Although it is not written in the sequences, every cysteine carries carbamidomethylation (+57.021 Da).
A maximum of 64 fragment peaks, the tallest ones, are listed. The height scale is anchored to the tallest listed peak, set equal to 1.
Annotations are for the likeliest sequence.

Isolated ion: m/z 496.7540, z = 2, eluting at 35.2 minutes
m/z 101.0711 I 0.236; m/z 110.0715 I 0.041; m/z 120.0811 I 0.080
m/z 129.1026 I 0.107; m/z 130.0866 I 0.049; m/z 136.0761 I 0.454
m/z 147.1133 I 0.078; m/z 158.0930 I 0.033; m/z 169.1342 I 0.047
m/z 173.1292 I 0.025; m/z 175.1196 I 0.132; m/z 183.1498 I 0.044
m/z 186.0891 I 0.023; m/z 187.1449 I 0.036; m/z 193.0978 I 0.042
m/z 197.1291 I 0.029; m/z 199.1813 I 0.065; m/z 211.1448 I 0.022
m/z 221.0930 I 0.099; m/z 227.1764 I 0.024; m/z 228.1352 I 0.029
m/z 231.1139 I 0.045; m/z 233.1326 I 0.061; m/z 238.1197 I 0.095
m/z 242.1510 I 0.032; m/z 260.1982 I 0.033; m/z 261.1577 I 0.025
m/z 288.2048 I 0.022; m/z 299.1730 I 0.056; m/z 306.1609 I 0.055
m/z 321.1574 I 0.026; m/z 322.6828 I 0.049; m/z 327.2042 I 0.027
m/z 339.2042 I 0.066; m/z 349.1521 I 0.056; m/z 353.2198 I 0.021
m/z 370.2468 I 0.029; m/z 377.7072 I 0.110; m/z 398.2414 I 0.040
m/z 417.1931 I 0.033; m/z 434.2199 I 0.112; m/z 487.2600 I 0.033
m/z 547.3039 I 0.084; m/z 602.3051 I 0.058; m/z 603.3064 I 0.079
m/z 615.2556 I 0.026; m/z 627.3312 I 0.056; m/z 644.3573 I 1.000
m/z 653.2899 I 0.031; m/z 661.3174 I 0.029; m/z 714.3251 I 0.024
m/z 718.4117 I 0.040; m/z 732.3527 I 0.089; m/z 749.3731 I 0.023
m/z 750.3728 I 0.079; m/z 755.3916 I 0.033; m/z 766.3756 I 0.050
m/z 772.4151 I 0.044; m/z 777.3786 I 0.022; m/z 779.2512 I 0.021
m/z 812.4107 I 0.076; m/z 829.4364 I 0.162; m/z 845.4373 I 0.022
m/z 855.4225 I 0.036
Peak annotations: 175.1196 = y(1) +R, 306.1609 = y(2) +M, 434.2199 = y(3) +Q, 547.3039 = y(4) +I, 644.3573 = y(5) +P, 322.6828 = y(5)++, 772.4151 = y(6) +Q, 829.4364 = y(7) +G, 221.0930 = b(2) +YG, 349.1521 = b(3) +Q, 158.0930 = y(1)-NH3, 417.1931 = y(3)-NH3, 627.3312 = y(5)-NH3, 755.3916 = y(6)-NH3, 812.4107 = y(7)-NH3, 193.0978 = a(2), 321.1574 = a(3), 183.1498 = int. PI-CO, 186.0891 = int. GQ, 211.1448 = int. PI, 242.1510 = int. IQ, 339.2042 = int. QPI, 101.0711 = imm. Q, 136.0761 = imm. Y
What it could be: {"YGQPIQMR": "almost certain, 99%"}
Modifications: none
Elemental formula: C43H69N13O12S
Theoretical neutral mass: 991.4909 Da
Mass error: +2.5 ppm
Intensity explained: 62%
From protein: Heat shock 70 kDa protein 4L (HSPA4L, A0A6J2DDX6)
Residues: 811-818
Taxon: Zalophus californianus
Neutral mass: 991.493 Da

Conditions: The sample material stems from Zalophus californianus. Proteomics of cerebrospinal fluid from stranded California sea lions to find candidate biomarkers of domoic acid toxicosis. Animals were grouped as acute toxicosis (n=8), chronic toxicosis (n=19) or no toxicosis (n=13), with 40 post-mortem CSF samples analysed label-free. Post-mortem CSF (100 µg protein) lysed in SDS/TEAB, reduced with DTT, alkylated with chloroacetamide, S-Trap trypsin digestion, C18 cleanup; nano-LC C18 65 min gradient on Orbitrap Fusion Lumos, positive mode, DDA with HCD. Digestion of the proteins employed trypsin. Which instrument? Orbitrap Fusion Lumos.